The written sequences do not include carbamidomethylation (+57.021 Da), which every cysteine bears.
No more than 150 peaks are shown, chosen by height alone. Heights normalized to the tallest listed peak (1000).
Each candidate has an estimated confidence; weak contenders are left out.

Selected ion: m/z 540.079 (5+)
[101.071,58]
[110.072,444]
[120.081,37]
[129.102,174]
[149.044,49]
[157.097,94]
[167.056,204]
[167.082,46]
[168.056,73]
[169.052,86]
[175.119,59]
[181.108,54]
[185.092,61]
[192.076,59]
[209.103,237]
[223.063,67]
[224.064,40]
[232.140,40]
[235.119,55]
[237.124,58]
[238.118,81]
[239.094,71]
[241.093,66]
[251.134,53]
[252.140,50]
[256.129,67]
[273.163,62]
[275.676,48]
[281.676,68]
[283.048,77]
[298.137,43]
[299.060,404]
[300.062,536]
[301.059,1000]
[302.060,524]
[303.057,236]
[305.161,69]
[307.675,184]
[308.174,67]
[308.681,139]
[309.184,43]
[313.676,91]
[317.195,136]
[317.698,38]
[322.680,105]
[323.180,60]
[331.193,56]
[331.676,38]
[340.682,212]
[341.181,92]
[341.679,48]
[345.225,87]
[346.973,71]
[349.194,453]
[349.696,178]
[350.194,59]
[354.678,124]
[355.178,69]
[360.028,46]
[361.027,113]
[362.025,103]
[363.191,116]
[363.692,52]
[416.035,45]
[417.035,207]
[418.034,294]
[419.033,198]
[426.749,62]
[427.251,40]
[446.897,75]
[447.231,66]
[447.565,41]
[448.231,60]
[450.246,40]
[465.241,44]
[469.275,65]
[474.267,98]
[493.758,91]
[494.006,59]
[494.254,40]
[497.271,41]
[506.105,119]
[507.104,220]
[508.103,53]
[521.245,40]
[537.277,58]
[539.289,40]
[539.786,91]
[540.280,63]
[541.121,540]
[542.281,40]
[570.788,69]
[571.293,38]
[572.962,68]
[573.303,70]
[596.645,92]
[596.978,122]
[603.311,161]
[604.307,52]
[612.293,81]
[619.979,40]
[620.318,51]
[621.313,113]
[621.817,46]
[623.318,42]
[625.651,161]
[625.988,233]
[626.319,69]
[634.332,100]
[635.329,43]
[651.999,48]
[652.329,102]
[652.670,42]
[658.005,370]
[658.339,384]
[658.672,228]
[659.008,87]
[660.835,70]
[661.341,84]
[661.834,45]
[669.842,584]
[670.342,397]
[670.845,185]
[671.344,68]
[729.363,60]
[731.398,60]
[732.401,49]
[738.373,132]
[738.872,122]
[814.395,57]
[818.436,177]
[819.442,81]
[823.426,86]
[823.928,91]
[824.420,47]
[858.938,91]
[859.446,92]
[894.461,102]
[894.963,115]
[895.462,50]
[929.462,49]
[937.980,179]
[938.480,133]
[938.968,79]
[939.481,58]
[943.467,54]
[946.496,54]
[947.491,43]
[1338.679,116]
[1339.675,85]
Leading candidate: AHKM(+15.99)QLPSAAGLHPTGHQSKEELGR
Chance of being right: 99%
Other contenders: none found
Mods: oxidation on M4 | Monoisotopic mass: 2695.3613 Da | Bond coverage: 20 of 24 | Observed mass: 2695.359 Da
Matched peaks:
* 101.071 = immonium Q
* 110.072 = immonium H
* 175.119 = y1
* 181.108 = a2
* 209.103 = b2
* 232.140 = y2
* 238.118 = PSA-18 internal
* 256.129 = PSA internal
* 298.137 = b5-17(2+)
* 308.174 = GLH internal
* 345.225 = y3
* 354.678 = b6-17(2+)
* 355.178 = b6-17(2+)+i
* 363.191 = b6(2+)
* 363.692 = b6(2+)+i
* 446.897 = y12(3+)
* 447.231 = y12(3+)+i
* 447.565 = y12(3+)+2i
* 465.241 = y8-17(2+)
* 474.267 = y4
* 497.271 = PSAAGL internal
* 521.245 = PTGHQ internal
* 542.281 = y9(2+)
* 570.788 = y10(2+)
* 571.293 = y10(2+)+i
* 572.962 = y16(3+)
* 596.645 = y17(3+)
* 596.978 = y17(3+)+i
* 603.311 = y5
* 612.293 = b5
* 621.313 = y11(2+)
* 621.817 = y11(2+)+i
* 625.651 = y18(3+)
* 625.988 = y18(3+)+i
* 626.319 = y18(3+)+2i
* 658.005 = y19(3+)
* 658.339 = y19(3+)+i
* 658.672 = y19(3+)+2i
* 659.008 = y19(3+)+3i
* 660.835 = y12-18(2+)
* 661.341 = y12-18(2+)+i
* 669.842 = y12(2+)
* 670.342 = y12(2+)+i
* 670.845 = y12(2+)+2i
* 671.344 = y12(2+)+3i
* 729.363 = y13-18(2+)
* 731.398 = y6
* 732.401 = y6+i
* 738.373 = y13(2+)
* 738.872 = y13(2+)+i
* 818.436 = y7
* 819.442 = y7+i
* 823.426 = y15(2+)
* 823.928 = y15(2+)+i
* 858.938 = y16(2+)
* 859.446 = y16(2+)+i
* 894.461 = y17(2+)
* 894.963 = y17(2+)+i
* 895.462 = y17(2+)+2i
* 929.462 = y8-17
* 937.980 = y18(2+)
* 938.480 = y18(2+)+i
* 946.496 = y8
* 947.491 = y8+i
* 1338.679 = y12
* 1339.675 = y12+i

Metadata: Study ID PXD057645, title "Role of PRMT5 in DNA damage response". The sample is from Homo sapiens. The proteins were cleaved with trypsin. Acquisition details: instrument Orbitrap Exploris 240, fragmentation HCD.